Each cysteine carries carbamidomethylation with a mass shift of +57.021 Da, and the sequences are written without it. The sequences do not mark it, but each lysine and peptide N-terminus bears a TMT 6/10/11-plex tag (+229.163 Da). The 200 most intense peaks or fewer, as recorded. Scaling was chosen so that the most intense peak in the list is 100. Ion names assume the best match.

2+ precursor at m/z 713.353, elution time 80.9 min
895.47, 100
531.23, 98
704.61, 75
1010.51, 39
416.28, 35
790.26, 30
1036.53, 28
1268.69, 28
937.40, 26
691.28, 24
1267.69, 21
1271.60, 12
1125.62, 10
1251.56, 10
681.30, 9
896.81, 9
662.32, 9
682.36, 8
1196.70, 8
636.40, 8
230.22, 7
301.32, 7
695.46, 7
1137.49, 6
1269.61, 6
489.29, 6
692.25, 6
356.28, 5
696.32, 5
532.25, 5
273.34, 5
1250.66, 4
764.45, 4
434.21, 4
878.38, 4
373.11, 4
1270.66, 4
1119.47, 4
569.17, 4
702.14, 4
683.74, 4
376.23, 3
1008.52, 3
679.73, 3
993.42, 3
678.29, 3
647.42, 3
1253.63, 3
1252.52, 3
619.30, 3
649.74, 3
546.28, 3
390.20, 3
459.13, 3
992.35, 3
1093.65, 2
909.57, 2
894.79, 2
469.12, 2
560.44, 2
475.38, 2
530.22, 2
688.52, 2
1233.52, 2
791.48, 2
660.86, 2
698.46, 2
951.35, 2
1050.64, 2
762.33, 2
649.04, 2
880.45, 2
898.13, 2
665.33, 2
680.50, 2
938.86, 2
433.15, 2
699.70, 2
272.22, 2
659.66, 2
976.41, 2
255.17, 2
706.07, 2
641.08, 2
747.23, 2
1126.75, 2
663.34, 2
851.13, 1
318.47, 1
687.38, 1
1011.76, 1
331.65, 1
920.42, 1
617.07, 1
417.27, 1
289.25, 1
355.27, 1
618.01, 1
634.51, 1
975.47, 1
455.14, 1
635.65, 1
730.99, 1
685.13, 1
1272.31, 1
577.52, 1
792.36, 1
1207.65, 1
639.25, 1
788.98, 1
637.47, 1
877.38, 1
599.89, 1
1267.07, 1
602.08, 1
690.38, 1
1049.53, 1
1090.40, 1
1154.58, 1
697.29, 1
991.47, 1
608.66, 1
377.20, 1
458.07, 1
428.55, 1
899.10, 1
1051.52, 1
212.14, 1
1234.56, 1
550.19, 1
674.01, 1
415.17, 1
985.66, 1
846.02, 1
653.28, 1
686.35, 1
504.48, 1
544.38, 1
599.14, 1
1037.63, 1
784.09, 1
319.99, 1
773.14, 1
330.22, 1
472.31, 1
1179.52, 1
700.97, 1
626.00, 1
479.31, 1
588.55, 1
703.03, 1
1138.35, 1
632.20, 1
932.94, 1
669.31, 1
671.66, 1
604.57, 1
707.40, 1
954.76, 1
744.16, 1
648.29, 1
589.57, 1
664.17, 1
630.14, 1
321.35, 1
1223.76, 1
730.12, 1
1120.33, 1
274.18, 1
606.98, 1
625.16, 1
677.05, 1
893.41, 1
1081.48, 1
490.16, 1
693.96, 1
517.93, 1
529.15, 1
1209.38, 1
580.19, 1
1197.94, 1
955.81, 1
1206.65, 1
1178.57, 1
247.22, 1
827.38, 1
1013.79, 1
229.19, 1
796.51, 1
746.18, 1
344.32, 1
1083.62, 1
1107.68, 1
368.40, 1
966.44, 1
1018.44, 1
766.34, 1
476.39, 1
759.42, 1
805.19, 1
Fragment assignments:
273.34: a1
301.32: b1
373.11: y3-NH3
390.20: y3
416.28: b2
417.27: b2 isotope
489.29: y4
490.16: y4 isotope
531.23: b3
532.25: b3 isotope
619.30: y5-NH3
636.40: y5
637.47: y5 isotope
662.32: b4
663.34: b4 isotope
704.61: p-H2O(2+)
764.45: y6
790.26: b5
878.38: y7-NH3
895.47: y7
937.40: b6
993.42: y8-NH3
1008.52: a7
1010.51: y8
1036.53: b7
1037.63: b7 isotope
1119.47: b8-H2O
1120.33: b8-H2O isotope
1125.62: y9
1126.75: y9 isotope
1137.49: b8
1138.35: b8 isotope
1233.52: b9-H2O
1251.56: b9
1252.52: b9 isotope
Peptide: ADDMQFVTNR - 99%
Modifications: only the fixed ones; Formula: C57[13C]4H97N16[15N]O20S; Calculated monoisotopic mass: 1424.6921 Da; Share of listed intensity explained: 60%; Backbone bonds with an ion: 9 of 9; Protein: Hapless 2 (PAPYR_8205, A0ABQ8UEL8); Location: 372-381; Taxon: Paratrimastix pyriformis; Order not fixed by the main ion series: none

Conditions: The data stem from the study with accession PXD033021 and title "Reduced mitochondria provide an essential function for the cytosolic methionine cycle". This sample is of Paratrimastix pyriformis origin. Conditions of this sample: material: cells; tmt channels: differential centrifugation subcellular fractions (LOPIT). The enzyme used for digestion was trypsin. Precursors were fragmented using CID; instrument: Orbitrap Fusion. Fragment tolerance: 0.5 m/z.